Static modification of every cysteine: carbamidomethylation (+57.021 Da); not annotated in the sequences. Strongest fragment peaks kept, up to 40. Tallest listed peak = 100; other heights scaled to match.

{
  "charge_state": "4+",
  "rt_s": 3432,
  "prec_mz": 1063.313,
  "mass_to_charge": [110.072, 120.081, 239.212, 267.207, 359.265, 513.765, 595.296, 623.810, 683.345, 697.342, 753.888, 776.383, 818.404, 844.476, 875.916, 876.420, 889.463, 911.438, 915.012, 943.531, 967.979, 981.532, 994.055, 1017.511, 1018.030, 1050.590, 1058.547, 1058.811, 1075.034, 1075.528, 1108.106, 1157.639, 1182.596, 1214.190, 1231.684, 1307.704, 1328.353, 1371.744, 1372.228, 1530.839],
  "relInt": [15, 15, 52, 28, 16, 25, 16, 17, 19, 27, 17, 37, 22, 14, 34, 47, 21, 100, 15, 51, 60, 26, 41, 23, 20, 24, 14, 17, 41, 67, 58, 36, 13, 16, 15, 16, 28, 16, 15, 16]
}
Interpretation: (ac)-LLGSYSDLHYGFLEDALVDLTGGVITNIHLHSSPVDLVK, probability 0.90
Modifications: acetylation on the N-terminus
Elemental formula: C194H301N47O60
Monoisotopic mass: 4249.1947 Da
Intensity explained: 33%
Protein: Calpain-13 (CAPN13, Q6MZZ7)
Protein's organism: Homo sapiens
Precursor neutral mass: 4249.223 Da
Residues whose order the peaks leave open: L1-L13, E14-A16, G23-I28, H29-L30, S32-D36, L37-K39
Peak annotations: 359.265 y3, 844.476 y8, 981.532 y9, 1231.684 y11, 915.012 y17^2, 943.531 y18^2, 994.055 y19^2, 1050.590 y20^2, 1108.106 y21^2, 1157.639 y22^2, 1214.190 y23^2, 1371.744 y26^2, 1058.811 parent-18^4, 110.072 Imm-H, 120.081 Imm-F

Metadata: The sample originates from Homo sapiens. The digestion used trypsin. Frag. method: HCD.